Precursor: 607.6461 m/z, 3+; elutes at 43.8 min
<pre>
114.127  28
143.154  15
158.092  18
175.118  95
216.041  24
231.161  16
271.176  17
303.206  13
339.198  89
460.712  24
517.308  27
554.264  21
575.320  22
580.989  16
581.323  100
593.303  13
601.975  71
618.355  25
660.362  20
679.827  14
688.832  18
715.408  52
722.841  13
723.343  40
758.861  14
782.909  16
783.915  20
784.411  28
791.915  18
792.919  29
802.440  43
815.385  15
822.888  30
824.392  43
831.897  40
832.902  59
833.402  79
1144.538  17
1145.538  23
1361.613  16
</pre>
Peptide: (tmtpro)-RTDY(ph)VSPTASALR
Chance of being right: 0.99
Other candidates: none found
Modifications: a TMTpro tag on the N-terminus and phosphorylation on Y4 | Elemental formula: C69[13C]7H127N20[15N]2O27P | Theoretical neutral mass: 1819.9154 Da | Error: +0.6 ppm | Taxon: Homo sapiens | Measured neutral mass: 1819.916 Da | Order taken from the database: T2-D3, A9-L12
Explained peaks: 158.092 [y1-NH3+] | 175.118 [y1+] | 216.041 [imm(Y(ph))] | 231.161 [b1++] | 271.176 [y2-NH3+] | 339.198 [b3++] | 460.712 [b4++] | 517.308 [y5+] | 618.355 [y6+] | 660.362 [b3-NH3+] | 715.408 [y7+] | 722.841 [b10-H2O++] | 802.440 [y8+] | 1144.538 [y10+] | 1145.538 [y10+ M+1]

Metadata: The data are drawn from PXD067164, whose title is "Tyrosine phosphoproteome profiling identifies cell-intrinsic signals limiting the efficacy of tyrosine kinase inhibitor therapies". The sample was prepared from Homo sapiens. Proteolytic enzyme: trypsin. Which instrument and fragmentation? Orbitrap Exploris 480 and HCD.